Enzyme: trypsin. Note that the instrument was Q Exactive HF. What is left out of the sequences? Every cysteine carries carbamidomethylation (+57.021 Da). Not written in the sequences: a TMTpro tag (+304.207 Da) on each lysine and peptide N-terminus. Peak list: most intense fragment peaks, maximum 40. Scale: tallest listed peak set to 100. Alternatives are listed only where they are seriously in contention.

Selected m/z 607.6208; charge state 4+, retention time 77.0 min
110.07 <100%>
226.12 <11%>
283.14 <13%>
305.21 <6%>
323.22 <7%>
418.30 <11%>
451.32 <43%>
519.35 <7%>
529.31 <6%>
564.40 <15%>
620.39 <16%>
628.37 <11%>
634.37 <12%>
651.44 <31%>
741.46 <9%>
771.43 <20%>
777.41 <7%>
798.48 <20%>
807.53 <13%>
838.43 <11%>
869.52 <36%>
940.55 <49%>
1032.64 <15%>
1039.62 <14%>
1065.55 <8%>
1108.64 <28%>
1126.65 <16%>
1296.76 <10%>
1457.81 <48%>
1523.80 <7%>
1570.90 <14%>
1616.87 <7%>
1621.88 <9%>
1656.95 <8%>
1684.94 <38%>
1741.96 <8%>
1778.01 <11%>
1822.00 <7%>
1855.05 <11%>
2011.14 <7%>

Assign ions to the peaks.
110.07 imm H, 226.12 int. PQ, 283.14 int. PQG, 305.21 cleaved tag, 451.32 y1, 529.31 b2, 564.40 y2, 628.37 b3, 651.44 y3, 741.46 b4, 798.48 b5, 807.53 y5, 869.52 b6, 940.55 b7, 1032.64 y7, 1039.62 b8, 1108.64 b9-18, 1126.65 b9, 1296.76 b11

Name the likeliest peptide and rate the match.
HSVLGAAVSIGVPQGVSLK [very strong, 99%]